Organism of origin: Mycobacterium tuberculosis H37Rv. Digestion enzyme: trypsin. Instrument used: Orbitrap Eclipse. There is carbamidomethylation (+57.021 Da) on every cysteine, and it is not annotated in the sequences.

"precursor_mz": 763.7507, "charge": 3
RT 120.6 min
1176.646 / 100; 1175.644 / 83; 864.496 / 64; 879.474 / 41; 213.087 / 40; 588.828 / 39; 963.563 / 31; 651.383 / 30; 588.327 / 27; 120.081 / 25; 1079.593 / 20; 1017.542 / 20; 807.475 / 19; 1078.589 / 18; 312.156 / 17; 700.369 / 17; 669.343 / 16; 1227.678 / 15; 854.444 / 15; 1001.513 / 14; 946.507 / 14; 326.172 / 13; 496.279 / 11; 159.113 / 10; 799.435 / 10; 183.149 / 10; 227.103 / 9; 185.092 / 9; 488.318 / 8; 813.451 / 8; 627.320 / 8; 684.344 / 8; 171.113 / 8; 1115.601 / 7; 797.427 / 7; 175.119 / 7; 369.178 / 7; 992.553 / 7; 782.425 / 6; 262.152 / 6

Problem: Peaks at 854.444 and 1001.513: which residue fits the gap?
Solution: That is a gap of 147.069, so it matches phenylalanine (F) (residue mass 147.068).

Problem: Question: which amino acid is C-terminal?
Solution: Arginine (R)

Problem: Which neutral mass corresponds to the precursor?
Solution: By the relation M = (m/z − 1.00728) × 3, M is 2288.230 Da.

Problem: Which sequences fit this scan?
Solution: VAMPEVGIGFIPDVGGVYLLSR (confidence 99%)

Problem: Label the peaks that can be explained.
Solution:
120.081,imm. F
171.113,b2
175.119,y1
185.092,internal PD-CO
213.087,internal PD
227.103,internal PE
262.152,y2
312.156,internal PDV
326.172,internal PEV
369.178,internal PDVG
488.318,y4
496.279,internal PEVGI
588.327,y11 2+
588.828,y11 2+ M+1
627.320,b6
651.383,y5
684.344,b7
797.427,b8
807.475,y7
854.444,b9
864.496,y8
963.563,y9
1001.513,b10
1078.589,y10
1079.593,y10 M+1
1175.644,y11
1176.646,y11 M+1
Probable second peptide in the scan: SVNPIAFVYNYLK [z=2] - y5 700.369, y6 799.435, y7 946.507, y8 1017.542, y10 1227.678